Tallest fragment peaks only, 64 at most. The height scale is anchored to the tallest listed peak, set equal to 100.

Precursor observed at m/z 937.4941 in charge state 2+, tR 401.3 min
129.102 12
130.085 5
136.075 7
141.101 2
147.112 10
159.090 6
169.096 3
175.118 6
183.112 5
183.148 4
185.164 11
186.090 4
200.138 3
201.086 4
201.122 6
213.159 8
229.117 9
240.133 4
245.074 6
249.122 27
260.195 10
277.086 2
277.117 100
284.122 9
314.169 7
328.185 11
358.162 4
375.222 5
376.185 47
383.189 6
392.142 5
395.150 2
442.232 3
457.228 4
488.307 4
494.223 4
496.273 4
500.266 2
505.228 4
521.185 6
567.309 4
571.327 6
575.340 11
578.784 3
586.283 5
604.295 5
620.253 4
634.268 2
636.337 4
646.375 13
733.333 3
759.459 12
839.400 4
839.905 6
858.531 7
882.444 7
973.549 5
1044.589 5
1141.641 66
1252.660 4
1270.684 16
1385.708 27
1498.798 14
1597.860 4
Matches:
1) FEVLDEPADVIASIDLK: 0.99
Calculated monoisotopic mass: 1872.9721 Da
Mass error: +0.8 ppm
Explained intensity: 83%
Protein match: Chitin-binding type-4 domain-containing protein (TRIADDRAFT_58259, B3S1A9)
Location: 510-526
Observed mass: 1872.974 Da
Order not fixed by the main ion series: F1-E2
Fragment matches: 129.102 (y1-H2O), 130.085 (y1-NH3), 141.101 (internal PA-CO), 147.112 (y1), 169.096 (internal PA), 183.112 (internal SI-H2O), 185.164 (internal VL-CO), 201.122 (internal SI), 213.159 (internal VL), 229.117 (internal EV), 245.074 (internal DE), 249.122 (a2), 260.195 (y2), 277.117 (b2), 284.122 (internal PAD), 328.185 (internal VLD), 358.162 (internal LDE), 375.222 (y3), 376.185 (b3), 383.189 (internal PADV), 457.228 (internal EVLD), 488.307 (y4), 496.273 (internal PADVI), 567.309 (internal PADVIA), 571.327 (y11 2+), 575.340 (y5), 586.283 (b5-H2O), 604.295 (b5), 646.375 (y6), 733.333 (b6), 759.459 (y7), 858.531 (y8), 973.549 (y9), 1044.589 (y10), 1141.641 (y11), 1252.660 (y12-H2O), 1270.684 (y12), 1385.708 (y13), 1498.798 (y14), 1597.860 (y15)

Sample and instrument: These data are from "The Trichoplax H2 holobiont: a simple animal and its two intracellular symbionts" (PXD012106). The sample was sourced from Trichoplax sp. H2. Enzyme used for proteolysis: trypsin. The instrument in this experiment was Q Exactive; ions were fragmented by HCD.